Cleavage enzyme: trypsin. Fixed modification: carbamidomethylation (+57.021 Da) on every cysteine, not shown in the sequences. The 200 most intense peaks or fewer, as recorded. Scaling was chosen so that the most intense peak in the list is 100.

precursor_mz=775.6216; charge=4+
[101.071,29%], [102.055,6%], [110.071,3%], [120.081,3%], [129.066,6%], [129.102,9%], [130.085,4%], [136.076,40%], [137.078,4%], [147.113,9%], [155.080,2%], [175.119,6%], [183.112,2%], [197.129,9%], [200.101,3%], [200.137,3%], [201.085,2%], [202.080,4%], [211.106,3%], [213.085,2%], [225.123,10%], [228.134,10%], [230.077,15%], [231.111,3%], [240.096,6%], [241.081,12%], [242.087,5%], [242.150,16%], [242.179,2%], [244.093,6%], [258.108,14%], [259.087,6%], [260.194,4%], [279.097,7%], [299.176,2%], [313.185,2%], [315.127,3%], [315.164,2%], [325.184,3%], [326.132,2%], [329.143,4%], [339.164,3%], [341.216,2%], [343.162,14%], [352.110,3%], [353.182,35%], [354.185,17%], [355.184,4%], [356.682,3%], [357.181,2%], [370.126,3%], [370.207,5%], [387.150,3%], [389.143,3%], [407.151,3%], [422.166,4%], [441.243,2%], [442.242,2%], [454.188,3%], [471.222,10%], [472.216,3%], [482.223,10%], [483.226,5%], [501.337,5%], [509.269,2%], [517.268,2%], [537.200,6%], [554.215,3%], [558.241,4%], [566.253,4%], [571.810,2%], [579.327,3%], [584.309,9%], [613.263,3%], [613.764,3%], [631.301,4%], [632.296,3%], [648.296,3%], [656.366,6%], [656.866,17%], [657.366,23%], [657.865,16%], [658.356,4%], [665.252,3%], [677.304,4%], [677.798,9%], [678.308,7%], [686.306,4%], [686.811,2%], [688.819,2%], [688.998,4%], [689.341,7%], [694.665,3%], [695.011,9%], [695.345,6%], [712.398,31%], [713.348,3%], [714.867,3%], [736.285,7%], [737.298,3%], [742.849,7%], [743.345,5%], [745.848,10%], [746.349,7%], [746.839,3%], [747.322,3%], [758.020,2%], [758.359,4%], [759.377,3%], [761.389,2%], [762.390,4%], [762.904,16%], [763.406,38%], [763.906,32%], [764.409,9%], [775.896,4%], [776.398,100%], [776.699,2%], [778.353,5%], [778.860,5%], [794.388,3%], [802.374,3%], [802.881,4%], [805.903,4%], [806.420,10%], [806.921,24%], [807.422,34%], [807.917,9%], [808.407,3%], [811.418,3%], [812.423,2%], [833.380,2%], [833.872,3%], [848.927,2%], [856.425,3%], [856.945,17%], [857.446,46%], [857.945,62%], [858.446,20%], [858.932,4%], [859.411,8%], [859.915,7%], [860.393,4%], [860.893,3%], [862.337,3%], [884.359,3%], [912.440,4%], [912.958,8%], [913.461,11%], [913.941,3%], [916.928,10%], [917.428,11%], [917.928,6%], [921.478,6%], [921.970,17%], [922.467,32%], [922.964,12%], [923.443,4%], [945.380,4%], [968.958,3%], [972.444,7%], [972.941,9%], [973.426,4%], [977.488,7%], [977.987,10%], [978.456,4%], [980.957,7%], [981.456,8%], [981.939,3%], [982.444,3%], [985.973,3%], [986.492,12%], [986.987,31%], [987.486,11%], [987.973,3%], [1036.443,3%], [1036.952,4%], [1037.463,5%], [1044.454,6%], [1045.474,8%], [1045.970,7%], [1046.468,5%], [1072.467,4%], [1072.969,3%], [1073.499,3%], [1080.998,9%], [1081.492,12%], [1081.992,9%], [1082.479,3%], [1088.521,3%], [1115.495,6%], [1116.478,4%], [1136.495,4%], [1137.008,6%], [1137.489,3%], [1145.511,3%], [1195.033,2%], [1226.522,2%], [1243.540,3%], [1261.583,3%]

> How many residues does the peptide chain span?
It has 26 residues.

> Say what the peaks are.
* 147.11 = y1+ +K
* 260.19 = y2+ +I
* 501.34 = y4+ +QL
* 688.82 = y11++
* 745.85 = y12++ +N
* 859.41 = y14++ +NL
* 916.93 = y15++ +D
* 980.96 = y16++ +Q
* 1045.47 = y17++ +E
* 1081.00 = y18++ +A
* 230.08 = b2+ +ND
* 343.16 = b3+ +L
* 471.22 = b4+ +Q
* 584.31 = b5+ +L
* 129.10 = y1-H2O+
* 130.09 = y1-NH3+
* 759.38 = y6-NH3+
* 972.44 = y16-NH3++
* 326.13 = b3-NH3+
* 454.19 = b4-NH3+
* 921.48 = b8-H2O+
* 922.47 = b8-NH3+
* 202.08 = a2+
* 315.16 = a3+
* 101.07 = immonium Q
* 102.06 = immonium E
* 746.35 = y12++ iso1
* 859.92 = y14++ iso1
* 917.43 = y15++ iso1
* 917.93 = y15++ iso2
* 972.94 = y16-NH3++ iso1
* 981.46 = y16++ iso1
* 1045.97 = y17++ iso1
* 1046.47 = y17++ iso2
* 1081.49 = y18++ iso1
* 1081.99 = y18++ iso2

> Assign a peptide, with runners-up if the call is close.
NDLQLQVQAEQDNLNDAEERCDQLIK
ID confidence: secure, 99%

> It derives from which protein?
Myosin-6 (Myh6, Q02566), residues 887 to 912.